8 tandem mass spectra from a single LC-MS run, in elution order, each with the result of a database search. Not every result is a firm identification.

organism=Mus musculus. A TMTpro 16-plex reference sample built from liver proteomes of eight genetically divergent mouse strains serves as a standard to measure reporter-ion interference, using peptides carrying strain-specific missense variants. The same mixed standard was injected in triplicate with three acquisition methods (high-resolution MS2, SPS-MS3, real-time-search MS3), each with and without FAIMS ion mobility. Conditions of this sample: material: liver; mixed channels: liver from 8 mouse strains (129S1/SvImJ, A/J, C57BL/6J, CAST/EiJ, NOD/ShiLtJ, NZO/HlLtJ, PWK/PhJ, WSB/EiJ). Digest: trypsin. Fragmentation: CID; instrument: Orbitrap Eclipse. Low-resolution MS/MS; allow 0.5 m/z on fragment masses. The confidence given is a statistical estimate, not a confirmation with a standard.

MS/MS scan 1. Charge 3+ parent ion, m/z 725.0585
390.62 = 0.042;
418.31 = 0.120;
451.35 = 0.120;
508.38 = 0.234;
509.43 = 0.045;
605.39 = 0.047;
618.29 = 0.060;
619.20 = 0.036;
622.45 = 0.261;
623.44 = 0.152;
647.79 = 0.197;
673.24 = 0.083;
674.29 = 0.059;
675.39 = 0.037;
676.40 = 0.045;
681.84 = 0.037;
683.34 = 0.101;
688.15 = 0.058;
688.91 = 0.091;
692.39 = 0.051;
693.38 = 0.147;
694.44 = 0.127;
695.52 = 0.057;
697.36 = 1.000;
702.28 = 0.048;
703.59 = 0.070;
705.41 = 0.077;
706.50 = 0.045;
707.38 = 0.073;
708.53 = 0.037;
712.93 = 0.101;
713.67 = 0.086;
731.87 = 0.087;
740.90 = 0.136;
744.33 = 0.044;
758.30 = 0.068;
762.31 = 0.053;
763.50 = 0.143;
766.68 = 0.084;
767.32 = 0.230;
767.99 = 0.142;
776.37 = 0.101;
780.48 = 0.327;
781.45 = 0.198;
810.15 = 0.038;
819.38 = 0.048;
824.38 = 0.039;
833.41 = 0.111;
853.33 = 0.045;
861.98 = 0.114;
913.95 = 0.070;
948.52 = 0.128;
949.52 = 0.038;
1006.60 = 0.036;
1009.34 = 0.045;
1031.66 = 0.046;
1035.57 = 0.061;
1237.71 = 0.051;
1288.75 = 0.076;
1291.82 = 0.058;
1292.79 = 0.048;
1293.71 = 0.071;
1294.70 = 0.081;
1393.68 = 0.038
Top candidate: [TMTpro]-ISLSNESSN[Deamidated]GVSANGK[TMTpro], probability 95%
Peak identities: 697.36 [b11²⁺], 780.48 [y5], 622.45 [y3], 508.38 [y2], 767.32 [b13-H2O²⁺], 781.45 [y5 isotope], 647.79 [b10²⁺], 693.38 [y4], 763.50 [y5-NH3], 740.90 [b12²⁺], 948.52 [b6], 451.35 [y1], 418.31 [b1], 861.98 [b15²⁺], 833.41 [b14²⁺], 776.37 [b13²⁺], 731.87 [b12-H2O²⁺], 1294.70 [b10], 705.41 [b4], 1035.57 [b7], 618.29 [b3], 1237.71 [b9], 819.38 [b5], 605.39 [y3-NH3], 509.43 [y2 isotope], 676.40 [y4-NH3], 706.50 [b4 isotope], 949.52 [b6 isotope], 1393.68 [b11]

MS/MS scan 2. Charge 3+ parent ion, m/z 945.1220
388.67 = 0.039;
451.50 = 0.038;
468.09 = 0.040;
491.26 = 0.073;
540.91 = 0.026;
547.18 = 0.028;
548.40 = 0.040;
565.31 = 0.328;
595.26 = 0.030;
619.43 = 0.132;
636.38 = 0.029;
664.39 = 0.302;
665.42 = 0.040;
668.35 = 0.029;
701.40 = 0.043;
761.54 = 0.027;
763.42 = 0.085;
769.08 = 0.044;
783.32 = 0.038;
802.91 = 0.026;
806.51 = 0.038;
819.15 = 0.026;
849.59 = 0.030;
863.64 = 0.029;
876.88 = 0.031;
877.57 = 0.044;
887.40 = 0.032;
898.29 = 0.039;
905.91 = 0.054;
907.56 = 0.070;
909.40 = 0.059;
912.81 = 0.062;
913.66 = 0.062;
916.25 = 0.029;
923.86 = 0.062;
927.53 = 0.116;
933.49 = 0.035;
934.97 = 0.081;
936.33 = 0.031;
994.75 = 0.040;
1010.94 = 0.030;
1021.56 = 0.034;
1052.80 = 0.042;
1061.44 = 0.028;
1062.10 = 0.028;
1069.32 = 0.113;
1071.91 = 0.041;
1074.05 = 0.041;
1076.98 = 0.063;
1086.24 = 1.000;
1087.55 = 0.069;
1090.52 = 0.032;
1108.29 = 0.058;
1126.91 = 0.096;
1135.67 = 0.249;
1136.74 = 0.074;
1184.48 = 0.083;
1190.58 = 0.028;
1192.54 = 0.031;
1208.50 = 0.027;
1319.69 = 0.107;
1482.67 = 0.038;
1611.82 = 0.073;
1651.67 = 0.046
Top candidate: [TMTpro]-M[Oxidation]WNNIELLTSDDTGSGC[Carbamidomethyl]LSVGSR selected as M+1, probability 55%
Peak identities: 927.53 [y18²⁺ or b13²⁺], 1611.82 [y16], 806.51 [y16²⁺], 1090.52 [b6-H2O], 876.88 [b12²⁺], 540.91 [y11²⁺]

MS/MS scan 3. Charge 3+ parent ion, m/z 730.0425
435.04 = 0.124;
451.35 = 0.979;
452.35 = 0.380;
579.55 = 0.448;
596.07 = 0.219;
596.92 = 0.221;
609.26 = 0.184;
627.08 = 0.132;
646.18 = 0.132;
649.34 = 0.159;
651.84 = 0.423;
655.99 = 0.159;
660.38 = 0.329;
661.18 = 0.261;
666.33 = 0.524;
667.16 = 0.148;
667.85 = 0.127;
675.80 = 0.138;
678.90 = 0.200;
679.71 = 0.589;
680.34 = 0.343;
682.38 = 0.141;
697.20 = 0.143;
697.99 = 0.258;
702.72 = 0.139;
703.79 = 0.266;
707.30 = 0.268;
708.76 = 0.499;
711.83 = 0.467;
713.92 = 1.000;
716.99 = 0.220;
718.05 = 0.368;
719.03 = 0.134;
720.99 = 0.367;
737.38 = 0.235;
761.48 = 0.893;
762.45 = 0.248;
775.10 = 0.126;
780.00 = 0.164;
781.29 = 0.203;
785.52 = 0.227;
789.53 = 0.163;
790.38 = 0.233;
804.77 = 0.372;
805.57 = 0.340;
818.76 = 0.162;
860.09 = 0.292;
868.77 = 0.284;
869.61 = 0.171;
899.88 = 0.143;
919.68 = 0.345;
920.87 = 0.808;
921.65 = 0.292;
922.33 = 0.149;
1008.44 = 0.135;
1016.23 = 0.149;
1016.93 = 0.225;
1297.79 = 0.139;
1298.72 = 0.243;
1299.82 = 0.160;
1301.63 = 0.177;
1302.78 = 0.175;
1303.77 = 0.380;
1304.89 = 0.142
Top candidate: [TMTpro]-FSVM[Oxidation]YNEQMASQK[TMTpro] selected as M+1, probability 95%
Peak identities: 451.35 [y1], 761.48 [b10²⁺], 666.33 [y3], 579.55 [y2], 804.77 [b11²⁺], 660.38 [b8²⁺], 737.38 [y4], 785.52 [b4], 716.99 [b9-H2O²⁺], 1301.63 [b8-H2O], 1302.78 [b8-H2O isotope], 667.16 [y3 isotope], 435.04 [y5²⁺]

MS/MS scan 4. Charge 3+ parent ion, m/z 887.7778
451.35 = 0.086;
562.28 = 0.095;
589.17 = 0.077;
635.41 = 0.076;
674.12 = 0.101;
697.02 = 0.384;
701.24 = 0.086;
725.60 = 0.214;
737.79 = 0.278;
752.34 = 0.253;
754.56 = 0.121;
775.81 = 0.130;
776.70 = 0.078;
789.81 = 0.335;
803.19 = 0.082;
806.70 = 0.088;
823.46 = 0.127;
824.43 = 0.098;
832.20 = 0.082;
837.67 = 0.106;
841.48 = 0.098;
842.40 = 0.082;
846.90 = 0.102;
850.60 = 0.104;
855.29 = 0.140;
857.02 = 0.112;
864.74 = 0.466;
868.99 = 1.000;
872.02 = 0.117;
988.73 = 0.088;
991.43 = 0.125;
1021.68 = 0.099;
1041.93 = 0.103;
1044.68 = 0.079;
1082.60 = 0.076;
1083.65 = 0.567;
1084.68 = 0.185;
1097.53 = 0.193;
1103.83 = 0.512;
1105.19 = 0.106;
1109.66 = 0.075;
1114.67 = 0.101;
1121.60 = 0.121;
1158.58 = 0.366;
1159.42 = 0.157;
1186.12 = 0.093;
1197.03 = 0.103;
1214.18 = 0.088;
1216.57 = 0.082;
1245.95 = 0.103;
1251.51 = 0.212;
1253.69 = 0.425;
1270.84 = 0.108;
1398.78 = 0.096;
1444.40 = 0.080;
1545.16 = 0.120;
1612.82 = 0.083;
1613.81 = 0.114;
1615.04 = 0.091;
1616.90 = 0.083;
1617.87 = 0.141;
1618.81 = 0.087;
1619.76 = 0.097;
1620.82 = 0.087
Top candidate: [TMTpro]-N[Deamidated]GNPNGEGLPHWPEYDQK[TMTpro], probability 75% or [TMTpro]-NGNPN[Deamidated]GEGLPHWPEYDQK[TMTpro], probability 15%
Peak identities under the best match: 1083.65 [y6], 697.02 [b11²⁺], 1158.58 [b9], 789.81 [b12²⁺], 752.34 [y9²⁺], 1084.68 [y6 isotope], 1159.42 [b9 isotope], 1121.60 [y17²⁺], 837.67 [y11²⁺], 1041.93 [b16²⁺], 841.48 [b6-H2O], 562.28 [y2-NH3], 451.35 [y1], 1616.90 [y10], 635.41 [y7²⁺]

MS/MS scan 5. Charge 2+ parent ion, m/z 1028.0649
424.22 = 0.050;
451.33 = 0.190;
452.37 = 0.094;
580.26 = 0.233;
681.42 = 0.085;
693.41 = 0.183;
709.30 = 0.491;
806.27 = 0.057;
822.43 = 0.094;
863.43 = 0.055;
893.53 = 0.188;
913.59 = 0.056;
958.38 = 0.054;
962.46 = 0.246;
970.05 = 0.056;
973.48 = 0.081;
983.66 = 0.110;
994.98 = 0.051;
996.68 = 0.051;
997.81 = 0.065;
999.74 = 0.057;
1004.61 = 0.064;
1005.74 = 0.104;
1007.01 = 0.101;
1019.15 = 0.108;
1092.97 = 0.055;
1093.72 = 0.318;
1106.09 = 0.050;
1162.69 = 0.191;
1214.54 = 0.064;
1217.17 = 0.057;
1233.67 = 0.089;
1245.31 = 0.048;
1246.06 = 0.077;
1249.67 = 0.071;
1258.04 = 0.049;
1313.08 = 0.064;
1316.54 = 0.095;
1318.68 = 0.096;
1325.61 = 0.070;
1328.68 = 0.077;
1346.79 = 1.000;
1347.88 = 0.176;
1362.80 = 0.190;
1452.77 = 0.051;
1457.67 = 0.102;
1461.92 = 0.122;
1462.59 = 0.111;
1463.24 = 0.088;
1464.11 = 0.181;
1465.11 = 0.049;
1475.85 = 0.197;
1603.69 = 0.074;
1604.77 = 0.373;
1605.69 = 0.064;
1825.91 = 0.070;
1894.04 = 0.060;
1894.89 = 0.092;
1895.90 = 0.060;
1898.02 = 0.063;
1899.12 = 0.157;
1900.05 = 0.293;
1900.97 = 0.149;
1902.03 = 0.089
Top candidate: [TMTpro]-FQEPGVAEAELEK[TMTpro], probability 99%
Peak identities: 1346.79 [y10], 709.30 [b3], 1604.77 [b12], 1093.72 [y7], 962.46 [b6], 580.26 [b2 or y2], 1475.85 [y11 or b11], 1162.69 [b8], 1362.80 [b10], 451.33 [y1], 893.53 [y5], 693.41 [y3], 1347.88 [y10 isotope], 1019.15 [parent-H2O²⁺], 1457.67 [b11-H2O or y11-H2O], 822.43 [y4], 1233.67 [b9], 681.42 [a3], 1328.68 [y10-H2O], 1603.69 [y12], 1249.67 [y9], 1004.61 [y6-H2O], 1605.69 [b12 isotope], 806.27 [b4], 863.43 [b5], 424.22 [a1]

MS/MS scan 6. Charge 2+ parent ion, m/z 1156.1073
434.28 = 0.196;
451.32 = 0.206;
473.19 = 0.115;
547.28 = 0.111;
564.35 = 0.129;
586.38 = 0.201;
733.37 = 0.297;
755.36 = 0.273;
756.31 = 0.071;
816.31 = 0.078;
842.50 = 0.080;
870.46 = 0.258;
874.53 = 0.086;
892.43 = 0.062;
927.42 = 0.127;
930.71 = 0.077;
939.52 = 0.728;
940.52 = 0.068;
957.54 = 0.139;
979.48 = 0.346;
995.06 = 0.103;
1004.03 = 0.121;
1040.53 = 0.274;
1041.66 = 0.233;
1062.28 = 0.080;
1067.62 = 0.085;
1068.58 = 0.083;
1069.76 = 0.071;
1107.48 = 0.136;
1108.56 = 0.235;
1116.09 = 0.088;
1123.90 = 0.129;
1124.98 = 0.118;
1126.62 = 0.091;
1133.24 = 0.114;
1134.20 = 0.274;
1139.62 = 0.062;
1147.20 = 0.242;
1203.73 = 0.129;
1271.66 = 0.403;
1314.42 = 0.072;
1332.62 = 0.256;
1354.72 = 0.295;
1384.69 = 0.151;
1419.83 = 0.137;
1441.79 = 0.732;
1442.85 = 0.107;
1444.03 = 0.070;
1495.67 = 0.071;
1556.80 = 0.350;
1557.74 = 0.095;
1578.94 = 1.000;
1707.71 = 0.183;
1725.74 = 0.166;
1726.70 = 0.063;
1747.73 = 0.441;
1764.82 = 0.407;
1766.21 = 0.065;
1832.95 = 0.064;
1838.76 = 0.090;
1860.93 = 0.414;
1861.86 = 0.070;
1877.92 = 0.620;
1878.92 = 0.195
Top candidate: not identified

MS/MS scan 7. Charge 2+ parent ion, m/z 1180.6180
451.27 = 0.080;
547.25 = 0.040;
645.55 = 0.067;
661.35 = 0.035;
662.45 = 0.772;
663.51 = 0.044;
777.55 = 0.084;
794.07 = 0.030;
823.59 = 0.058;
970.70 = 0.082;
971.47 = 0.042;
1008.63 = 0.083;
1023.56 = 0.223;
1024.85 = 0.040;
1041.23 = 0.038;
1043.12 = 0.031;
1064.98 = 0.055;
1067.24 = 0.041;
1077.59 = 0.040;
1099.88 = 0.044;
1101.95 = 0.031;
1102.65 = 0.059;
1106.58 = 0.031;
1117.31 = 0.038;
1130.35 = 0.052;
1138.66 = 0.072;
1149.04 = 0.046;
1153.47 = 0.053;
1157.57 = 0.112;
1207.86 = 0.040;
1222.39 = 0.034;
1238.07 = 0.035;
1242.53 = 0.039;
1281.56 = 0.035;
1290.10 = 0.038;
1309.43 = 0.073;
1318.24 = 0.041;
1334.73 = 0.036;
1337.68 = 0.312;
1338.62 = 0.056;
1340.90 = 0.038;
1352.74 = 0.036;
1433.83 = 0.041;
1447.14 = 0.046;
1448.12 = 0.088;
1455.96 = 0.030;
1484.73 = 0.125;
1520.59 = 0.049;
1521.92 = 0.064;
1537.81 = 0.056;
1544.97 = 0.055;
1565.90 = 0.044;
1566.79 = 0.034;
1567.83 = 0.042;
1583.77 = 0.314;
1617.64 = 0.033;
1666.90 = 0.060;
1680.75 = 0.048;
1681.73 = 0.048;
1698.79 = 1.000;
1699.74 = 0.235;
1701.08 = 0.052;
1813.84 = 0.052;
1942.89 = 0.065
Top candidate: [TMTpro]-IEFEGQS[Formyl]VDFVDPNK[TMTpro], probability 90%
Peak identities: 1698.79 [b12], 662.45 [y3], 1583.77 [b11], 1337.68 [b9], 1699.74 [b12 isotope], 1023.56 [y6], 1484.73 [b10], 777.55 [y4], 1008.63 [b6], 451.27 [y1], 1138.66 [y7], 1942.89 [y14], 1666.90 [y12], 823.59 [b4], 1338.62 [b9 isotope], 1537.81 [y11], 1813.84 [y13], 1680.75 [b12-H2O], 663.51 [y3 isotope], 1565.90 [b11-H2O], 1352.74 [y9], 1334.73 [y9-H2O], 1106.58 [b7-NH3]

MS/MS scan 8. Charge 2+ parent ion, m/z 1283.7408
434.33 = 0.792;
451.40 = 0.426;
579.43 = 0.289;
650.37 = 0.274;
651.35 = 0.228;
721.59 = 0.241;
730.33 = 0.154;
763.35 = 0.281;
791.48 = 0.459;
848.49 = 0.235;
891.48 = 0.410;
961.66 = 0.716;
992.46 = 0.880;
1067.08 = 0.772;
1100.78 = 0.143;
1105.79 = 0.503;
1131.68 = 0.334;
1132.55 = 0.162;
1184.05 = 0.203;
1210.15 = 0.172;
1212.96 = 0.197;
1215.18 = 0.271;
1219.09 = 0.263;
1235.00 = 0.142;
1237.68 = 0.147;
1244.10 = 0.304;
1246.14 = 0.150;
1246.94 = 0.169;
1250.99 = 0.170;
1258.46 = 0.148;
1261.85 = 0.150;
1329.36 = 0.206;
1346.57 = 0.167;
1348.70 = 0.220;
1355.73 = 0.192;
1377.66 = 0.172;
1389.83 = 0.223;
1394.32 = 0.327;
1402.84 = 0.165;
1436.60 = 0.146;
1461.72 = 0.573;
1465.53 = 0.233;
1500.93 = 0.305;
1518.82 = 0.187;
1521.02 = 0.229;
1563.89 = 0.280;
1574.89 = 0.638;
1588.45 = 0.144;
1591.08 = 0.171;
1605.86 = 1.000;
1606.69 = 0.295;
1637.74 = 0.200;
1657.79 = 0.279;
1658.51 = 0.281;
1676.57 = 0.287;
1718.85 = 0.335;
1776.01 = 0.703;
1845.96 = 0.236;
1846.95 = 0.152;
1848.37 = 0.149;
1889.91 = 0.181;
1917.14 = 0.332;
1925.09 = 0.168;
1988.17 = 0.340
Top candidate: [TMTpro]-EPLFGIST[Formyl]GNIITGLAAGAK[TMTpro], probability 75% or [TMTpro]-EPLFGIS[Formyl]TGNIITGLAAGAK[TMTpro], probability 15%
Peak identities under the best match: 1605.86 [y14], 992.46 [y8], 434.33 [b1], 1067.08 [y19²⁺], 961.66 [b6], 1776.01 [y16], 1574.89 [b12], 1461.72 [b11], 1105.79 [y9], 791.48 [b4], 451.40 [y1], 891.48 [y7], 1988.17 [b17], 1718.85 [y15], 1917.14 [b16], 1606.69 [y14 isotope], 579.43 [y3], 763.35 [a4], 1657.79 [b13-H2O], 650.37 [y4], 721.59 [y5], 1845.96 [b15], 848.49 [b5], 1389.83 [y12], 1348.70 [b10], 1518.82 [y13], 1846.95 [b15 isotope]